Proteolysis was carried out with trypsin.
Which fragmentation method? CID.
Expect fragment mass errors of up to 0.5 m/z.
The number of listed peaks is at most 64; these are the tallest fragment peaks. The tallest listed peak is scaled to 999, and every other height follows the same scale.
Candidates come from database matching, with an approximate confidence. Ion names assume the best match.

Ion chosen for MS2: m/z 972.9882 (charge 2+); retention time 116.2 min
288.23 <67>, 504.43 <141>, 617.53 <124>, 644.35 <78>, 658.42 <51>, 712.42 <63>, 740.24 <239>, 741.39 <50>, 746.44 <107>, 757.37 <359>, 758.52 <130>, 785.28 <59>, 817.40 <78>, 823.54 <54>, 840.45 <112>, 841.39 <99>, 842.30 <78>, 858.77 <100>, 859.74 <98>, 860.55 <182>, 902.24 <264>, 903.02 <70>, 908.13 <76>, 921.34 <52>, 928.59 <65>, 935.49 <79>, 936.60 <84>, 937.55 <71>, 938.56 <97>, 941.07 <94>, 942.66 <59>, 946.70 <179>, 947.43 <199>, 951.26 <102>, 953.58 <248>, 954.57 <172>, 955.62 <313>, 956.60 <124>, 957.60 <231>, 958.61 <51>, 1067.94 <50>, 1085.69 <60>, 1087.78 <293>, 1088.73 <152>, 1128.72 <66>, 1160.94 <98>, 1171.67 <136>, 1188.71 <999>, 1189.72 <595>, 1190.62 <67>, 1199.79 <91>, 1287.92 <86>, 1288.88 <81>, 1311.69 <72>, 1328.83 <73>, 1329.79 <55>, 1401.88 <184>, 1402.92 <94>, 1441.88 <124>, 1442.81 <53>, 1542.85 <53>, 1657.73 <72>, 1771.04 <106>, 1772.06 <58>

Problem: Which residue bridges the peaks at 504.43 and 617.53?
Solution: The spacing comes out at 113.10. That corresponds to leucine or isoleucine (L/I), residue mass 113.08.

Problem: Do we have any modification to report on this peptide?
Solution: No, none to report.

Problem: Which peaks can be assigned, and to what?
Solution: 288.23 [y2]; 504.43 [y4]; 617.53 [y5]; 746.44 [y6]; 860.55 [y7]; 1087.78 [y9]; 1188.71 [y10]; 1287.92 [y11]; 644.35 [y11++]; 1401.88 [y12]; 658.42 [b5]; 757.37 [b6]; 1085.69 [b9]; 1199.79 [b10]; 1328.83 [b11]; 1441.88 [b12]; 1542.85 [b13]; 1771.04 [b15]; 957.60 [y8-NH3]; 840.45 [b7-H2O]; 953.58 [b8-H2O]; 1311.69 [b11-NH3]; 1171.67 [a10 or y10-NH3]; 758.52 [b6 M+1]; 958.61 [y8-NH3 M+1]; 1088.73 [y9 M+1]; 1189.72 [y10 M+1]; 1288.88 [y11 M+1]; 1329.79 [b11 M+1]; 1402.92 [y12 M+1]; 1442.81 [b12 M+1]; 1772.06 [b15 M+1]

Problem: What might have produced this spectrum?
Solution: IDWENVTINNEITDIR
Match confidence: almost certain, 99%